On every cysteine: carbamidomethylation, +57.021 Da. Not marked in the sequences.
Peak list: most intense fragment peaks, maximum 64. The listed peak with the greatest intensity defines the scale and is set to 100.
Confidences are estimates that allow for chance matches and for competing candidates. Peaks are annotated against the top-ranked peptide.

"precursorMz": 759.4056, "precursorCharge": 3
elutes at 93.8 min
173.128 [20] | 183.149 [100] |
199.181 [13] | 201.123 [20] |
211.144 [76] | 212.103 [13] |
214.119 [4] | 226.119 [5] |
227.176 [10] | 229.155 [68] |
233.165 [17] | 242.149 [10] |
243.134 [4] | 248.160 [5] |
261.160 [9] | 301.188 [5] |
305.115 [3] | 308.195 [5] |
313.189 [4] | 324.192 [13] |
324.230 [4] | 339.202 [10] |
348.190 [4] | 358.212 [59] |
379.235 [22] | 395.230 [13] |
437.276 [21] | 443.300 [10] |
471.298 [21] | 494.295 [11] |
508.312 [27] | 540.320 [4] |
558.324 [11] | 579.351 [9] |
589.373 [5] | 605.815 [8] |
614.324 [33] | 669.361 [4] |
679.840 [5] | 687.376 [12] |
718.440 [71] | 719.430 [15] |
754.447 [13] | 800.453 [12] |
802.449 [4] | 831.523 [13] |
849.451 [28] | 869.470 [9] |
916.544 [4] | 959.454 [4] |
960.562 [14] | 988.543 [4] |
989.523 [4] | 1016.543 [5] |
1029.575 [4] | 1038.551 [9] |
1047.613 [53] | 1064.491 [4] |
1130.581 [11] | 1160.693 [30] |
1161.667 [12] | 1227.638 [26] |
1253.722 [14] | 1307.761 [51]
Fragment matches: 494.295: y4; 754.447: y6 +FL; 869.470: y7 +D; 1016.543: y8 +F; 1130.581: y9 +N; 1227.638: y10 +P; 614.324: y10²⁺; 679.840: y11²⁺ +M; 1038.551: y18²⁺; 201.123: b2 +SL; 395.230: b4 +PP; 508.312: b5 +L; 579.351: b6 +A; 589.373: y5-H2O; 605.815: y10-NH3²⁺; 173.128: a2; 308.195: int. LPP; 348.190: int. FLS; 379.235: int. PPLA
Proposed peptides:
- SLPPLAPLEMPNFDFLSFIK (high)
Mods: none | Mass error: -0.6 ppm | Share of listed intensity explained: 23% | Protein match: Nuclear receptor-binding factor 2 MIT domain-containing protein (PSYICH_LOCUS7434, A0A9P0CUL9) | Order not fixed by the main ion series: S1-L2, P7-E9, F15-L16, S17-K20

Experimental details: The specimen is from Psylliodes chrysocephalus. Sample conditions: material: whole body, adult females (pool of 4). Protein digestion was performed with trypsin. Recorded with HCD fragmentation (instrument: Q Exactive).